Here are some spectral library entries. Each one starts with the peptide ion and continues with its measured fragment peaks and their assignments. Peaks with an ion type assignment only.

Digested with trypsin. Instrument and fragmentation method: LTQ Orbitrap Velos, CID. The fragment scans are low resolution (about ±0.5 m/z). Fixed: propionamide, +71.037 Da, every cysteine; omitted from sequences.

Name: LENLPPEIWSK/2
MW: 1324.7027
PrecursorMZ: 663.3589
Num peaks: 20
243.05 32 b2
357.17 140 b3
420.25 24 y3
428.85 30 y7++
442.29 148 a4
453.29 22 b4-NH3
470.22 252 b4
471.24 44 b4 iso1
533.44 23 y4
542.40 29 y9++
645.31 46 y5-NH3
654.60 134 prec-H2O++
759.44 39 y6
793.42 22 b7
856.50 999 y7
857.48 400 y7 iso1
906.60 25 b8
969.58 36 y8
1083.63 100 y9
1084.67 51 y9 iso1
Certainty: 0.99

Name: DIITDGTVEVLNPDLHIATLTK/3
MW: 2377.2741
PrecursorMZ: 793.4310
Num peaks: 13
342.09 32 b3
611.97 110 y11++
668.39 38 y12++
711.59 156 y20-H2O+++
717.67 306 y20+++ or y13++
782.56 156 y14++
832.18 64 y15++
882.80 22 y16++
911.17 176 y17++
968.74 234 y18++
1019.27 999 y19++
1075.85 981 y20++
1108.75 24 y10
Certainty: 0.99

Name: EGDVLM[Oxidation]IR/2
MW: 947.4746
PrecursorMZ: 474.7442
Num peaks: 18
175.07 97 y1
284.06 40 b3-H2O
288.17 250 y2
324.24 32 y5++
381.76 39 y6++
383.12 490 b4-H2O
401.16 65 b4
418.24 33 y3-NH3
435.26 917 y3
465.71 713 prec-H2O++
496.25 381 b5-H2O
514.32 37 b5
548.35 999 y4
549.40 33 y4 iso1
629.45 49 y5-H2O
643.31 279 b6-H2O
647.35 75 y5
756.36 148 b7-H2O
Certainty: 0.99